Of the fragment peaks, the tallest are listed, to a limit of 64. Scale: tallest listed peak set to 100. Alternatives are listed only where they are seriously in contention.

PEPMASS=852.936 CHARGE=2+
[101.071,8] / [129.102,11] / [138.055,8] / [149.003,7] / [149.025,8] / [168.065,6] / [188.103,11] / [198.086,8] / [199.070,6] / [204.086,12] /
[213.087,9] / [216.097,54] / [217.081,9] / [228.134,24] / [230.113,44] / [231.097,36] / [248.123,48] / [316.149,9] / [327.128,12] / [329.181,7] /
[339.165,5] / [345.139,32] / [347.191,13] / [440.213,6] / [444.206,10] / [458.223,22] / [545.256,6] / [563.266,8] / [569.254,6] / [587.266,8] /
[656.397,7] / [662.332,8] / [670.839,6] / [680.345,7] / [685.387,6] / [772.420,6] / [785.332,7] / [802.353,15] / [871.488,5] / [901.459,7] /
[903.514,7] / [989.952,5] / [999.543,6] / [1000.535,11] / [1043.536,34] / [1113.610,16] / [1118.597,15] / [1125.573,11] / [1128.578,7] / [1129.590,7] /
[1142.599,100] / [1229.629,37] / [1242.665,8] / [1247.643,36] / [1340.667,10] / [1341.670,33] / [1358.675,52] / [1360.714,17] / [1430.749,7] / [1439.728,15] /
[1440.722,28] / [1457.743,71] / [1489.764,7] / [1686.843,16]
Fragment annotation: {"248.12": "y2 +QT", "347.19": "y3 +V", "563.27": "y5 +SE", "662.33": "y6 +V", "903.51": "y8 +KL", "1118.60": "y10 +NT", "1247.64": "y11 +E", "1360.71": "y12 +I", "1489.76": "y13 +E", "216.10": "b2 +NT", "345.14": "b3 +E", "458.22": "b4 +I", "587.27": "b5 +E", "802.35": "b7 +NT", "1043.54": "b9 +KL", "1142.60": "b10 +V", "1229.63": "b11 +S", "1358.68": "b12 +E", "1457.74": "b13 +V", "230.11": "y2-H2O", "231.10": "y2-NH3", "329.18": "y3-H2O", "545.26": "y5-H2O", "198.09": "b2-H2O", "199.07": "b2-NH3", "327.13": "b3-H2O", "440.21": "b4-H2O", "569.25": "b5-H2O", "785.33": "b7-NH3", "1125.57": "b10-NH3", "1340.67": "b12-H2O", "670.84": "b12-H2O(2+)", "1439.73": "b13-H2O", "1440.72": "b13-NH3", "188.10": "a2", "217.08": "int(SE)", "228.13": "int(VQ)", "316.15": "int(VSE)", "444.21": "int(SEVQ)", "101.07": "immonium Q"}
Likeliest peptide: NTEIENTKLVSEVQT (very strong)
Mods: none
Formula: C71H121N19O29
Calculated mass: 1703.8578 Da
Matched intensity: 80%
Bond coverage: 10 of 14
Protein: Tax1-binding protein 1 homolog (TAX1BP1, Q2KJE0)
Species: Bos taurus
Observed mass: 1703.857 Da
Stretches of unproven order: N1-T2, N6-T7, K8-L9, Q14-T15

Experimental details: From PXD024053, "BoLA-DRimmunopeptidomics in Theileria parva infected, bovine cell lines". The sample analysed here came from Bos taurus. Digestion enzyme: none used.